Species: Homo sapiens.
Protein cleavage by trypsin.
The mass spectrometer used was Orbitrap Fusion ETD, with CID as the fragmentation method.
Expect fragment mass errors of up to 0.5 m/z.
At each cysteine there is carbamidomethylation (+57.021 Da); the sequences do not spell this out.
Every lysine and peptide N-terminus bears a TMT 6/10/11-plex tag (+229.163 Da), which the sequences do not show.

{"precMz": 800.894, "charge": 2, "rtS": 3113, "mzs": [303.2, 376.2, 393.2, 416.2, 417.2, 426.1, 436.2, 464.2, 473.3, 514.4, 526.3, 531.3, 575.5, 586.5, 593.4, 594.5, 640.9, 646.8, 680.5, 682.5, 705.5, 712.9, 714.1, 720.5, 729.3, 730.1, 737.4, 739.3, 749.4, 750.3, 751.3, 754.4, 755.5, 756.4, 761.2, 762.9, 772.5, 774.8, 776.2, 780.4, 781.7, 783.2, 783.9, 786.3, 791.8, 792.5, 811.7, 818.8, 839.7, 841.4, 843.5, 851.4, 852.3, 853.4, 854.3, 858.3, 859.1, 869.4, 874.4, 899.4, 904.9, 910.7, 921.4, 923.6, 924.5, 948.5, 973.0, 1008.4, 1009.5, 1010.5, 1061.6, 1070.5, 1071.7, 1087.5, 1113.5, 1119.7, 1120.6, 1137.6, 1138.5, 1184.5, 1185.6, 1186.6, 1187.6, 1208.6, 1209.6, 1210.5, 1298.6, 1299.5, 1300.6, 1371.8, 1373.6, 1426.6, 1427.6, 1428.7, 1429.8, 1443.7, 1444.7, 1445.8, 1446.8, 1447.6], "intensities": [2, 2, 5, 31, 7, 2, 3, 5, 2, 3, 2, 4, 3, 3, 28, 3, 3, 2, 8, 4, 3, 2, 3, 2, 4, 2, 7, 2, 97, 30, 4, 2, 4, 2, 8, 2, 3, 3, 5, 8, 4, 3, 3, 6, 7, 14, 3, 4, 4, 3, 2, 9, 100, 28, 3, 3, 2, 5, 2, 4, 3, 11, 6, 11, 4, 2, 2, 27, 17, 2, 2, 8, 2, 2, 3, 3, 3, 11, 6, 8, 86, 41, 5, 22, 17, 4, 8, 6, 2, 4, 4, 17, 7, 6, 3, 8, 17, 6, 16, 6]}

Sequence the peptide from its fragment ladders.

Converting the precursor at m/z 800.894 (2+) to neutral mass gives 1599.773 Da.

y series, C-terminal residue first, counted from water plus a proton (19.018):
y2 303.2: +284.2 = tentatively F + H, or H + M(+15.99), or Q + R, order unknown
y3 416.2: +113.0 = L/I
y4 531.3: +115.1 = D
y6 749.4: +218.1 = tentatively A + F, or A + M(+15.99), or M + S, order unknown
y8 921.4: +172.0 = tentatively A + T, or D + G, order unknown
y9 1008.4: +87.0 = S
y10 1137.6: +129.2 = E
y11 1208.6: +71.0 = A
From the final y ion to the whole peptide (MH+): 392.2 = Y with the terminal +229.16

Starting from a proton (1.007), the b series reads from the N-terminus:
b1 393.2: +392.2 = Y with the terminal +229.16
b2 464.2: +71.0 = A
b3 593.4: +129.2 = E
b4 680.5: +87.1 = S
b5 737.4: +56.9 = G
b6 852.3: +114.9 = D
b7 923.6: +71.3 = A
b8 1070.5: +146.9 = F
b9 1185.6: +115.1 = D
b10 1298.6: +113.0 = L/I
b11 1426.6: +128.0 = Q
The last b ion falls 156.2 short of MH+ minus water, which corresponds to R

Sequence matched: YAESGDAFDIQR (theoretical mass 1599.773 Da). Note that the steps do not separate L from I.

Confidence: near certain
Peak identities:
303.2: y(2)
393.2: b(1)
416.2: y(3)
417.2: y(3)+i
436.2: a(2)
464.2: b(2)
531.3: y(4)
593.4: b(3)
594.5: b(3)+i
680.5: b(4)
737.4: b(5)
749.4: y(6)
750.3: y(6)+i
852.3: b(6)
853.4: b(6)+i
921.4: y(8)
923.6: b(7)
924.5: b(7)+i
1008.4: y(9)
1009.5: y(9)+i
1070.5: b(8)
1071.7: b(8)+i
1120.6: y(10)-17
1137.6: y(10)
1138.5: y(10)+i
1185.6: b(9)
1186.6: b(9)+i
1208.6: y(11)
1209.6: y(11)+i
1298.6: b(10)
1299.5: b(10)+i
1426.6: b(11)
1427.6: b(11)+i